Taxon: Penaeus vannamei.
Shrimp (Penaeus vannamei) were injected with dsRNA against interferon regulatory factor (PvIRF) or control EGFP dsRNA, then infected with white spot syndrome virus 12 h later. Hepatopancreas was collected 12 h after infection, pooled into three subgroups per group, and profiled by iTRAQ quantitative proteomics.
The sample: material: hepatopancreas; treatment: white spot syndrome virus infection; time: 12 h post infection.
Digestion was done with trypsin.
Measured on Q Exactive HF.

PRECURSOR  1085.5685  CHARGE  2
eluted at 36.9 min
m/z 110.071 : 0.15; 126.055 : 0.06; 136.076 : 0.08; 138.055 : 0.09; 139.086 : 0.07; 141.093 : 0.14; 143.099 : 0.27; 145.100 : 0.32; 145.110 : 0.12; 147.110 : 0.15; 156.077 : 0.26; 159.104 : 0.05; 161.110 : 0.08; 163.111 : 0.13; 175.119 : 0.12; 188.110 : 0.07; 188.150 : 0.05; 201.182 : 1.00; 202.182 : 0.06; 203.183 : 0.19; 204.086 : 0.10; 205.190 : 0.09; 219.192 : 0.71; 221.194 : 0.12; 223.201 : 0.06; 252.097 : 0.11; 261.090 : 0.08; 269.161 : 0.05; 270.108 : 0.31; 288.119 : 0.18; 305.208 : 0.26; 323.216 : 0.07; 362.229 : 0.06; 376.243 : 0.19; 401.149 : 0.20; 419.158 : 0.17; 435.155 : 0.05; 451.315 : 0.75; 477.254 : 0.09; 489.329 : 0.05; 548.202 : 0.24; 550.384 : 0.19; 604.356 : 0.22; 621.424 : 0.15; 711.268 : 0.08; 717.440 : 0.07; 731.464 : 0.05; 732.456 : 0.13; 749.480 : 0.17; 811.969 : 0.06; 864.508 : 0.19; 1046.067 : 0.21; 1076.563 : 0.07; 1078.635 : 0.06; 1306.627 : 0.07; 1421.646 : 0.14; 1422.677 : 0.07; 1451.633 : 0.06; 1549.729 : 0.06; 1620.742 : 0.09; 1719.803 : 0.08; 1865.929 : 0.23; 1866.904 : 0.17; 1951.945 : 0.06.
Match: (ac)-ASSMEYYK(itraq8)DQAVK(itraq8) (confidence 0.99)
Elemental formula: C82[13C]14H152N22[15N]2O30S | Theoretical neutral mass: 2169.1237 Da | Precursor mass error: -0.6 ppm | Intensity explained: 34% | Bonds covered: 9 of 12 | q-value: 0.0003 | From protein: Receptor expression-enhancing protein (C7M84_004899, A0A3R7PTC9) | Residues: 2-14 | Species: Penaeus vannamei | Stretches of unproven order: A1-S3, Y7-K8
Fragment ions:
m/z 110.071 : 0.15 (?); 126.055 : 0.06 (?); 136.076 : 0.08 (immonium Y); 138.055 : 0.09 (?); 139.086 : 0.07 (?); 141.093 : 0.14 (?); 143.099 : 0.27 (?); 145.100 : 0.32 (?); 145.110 : 0.12 (?); 147.110 : 0.15 (?); 156.077 : 0.26 (?); 159.104 : 0.05 (?); 161.110 : 0.08 (?); 163.111 : 0.13 (?); 175.119 : 0.12 (?); 188.110 : 0.07 (?); 188.150 : 0.05 (?); 201.182 : 1.00 (?); 202.182 : 0.06 (?); 203.183 : 0.19 (?); 204.086 : 0.10 (?); 205.190 : 0.09 (?); 219.192 : 0.71 (?); 221.194 : 0.12 (?); 223.201 : 0.06 (?); 252.097 : 0.11 (?); 261.090 : 0.08 (?); 269.161 : 0.05 (?); 270.108 : 0.31 (b3-H2O+); 288.119 : 0.18 (b3+); 305.208 : 0.26 (?); 323.216 : 0.07 (?); 362.229 : 0.06 (?); 376.243 : 0.19 (?); 401.149 : 0.20 (b4-H2O+); 419.158 : 0.17 (b4+); 435.155 : 0.05 (internal SSME); 451.315 : 0.75 (y1+); 477.254 : 0.09 (?); 489.329 : 0.05 (?); 548.202 : 0.24 (b5+); 550.384 : 0.19 (y2+); 604.356 : 0.22 (?); 621.424 : 0.15 (y3+); 711.268 : 0.08 (b6+); 717.440 : 0.07 (?); 731.464 : 0.05 (?); 732.456 : 0.13 (y4-NH3+); 749.480 : 0.17 (y4+); 811.969 : 0.06 (y8++); 864.508 : 0.19 (y5+); 1046.067 : 0.21 (?); 1076.563 : 0.07 (p-H2O++); 1078.635 : 0.06 (?); 1306.627 : 0.07 (b8+); 1421.646 : 0.14 (b9+); 1422.677 : 0.07 (?); 1451.633 : 0.06 (?); 1549.729 : 0.06 (b10+); 1620.742 : 0.09 (b11+); 1719.803 : 0.08 (b12+); 1865.929 : 0.23 (?); 1866.904 : 0.17 (?); 1951.945 : 0.06 (?).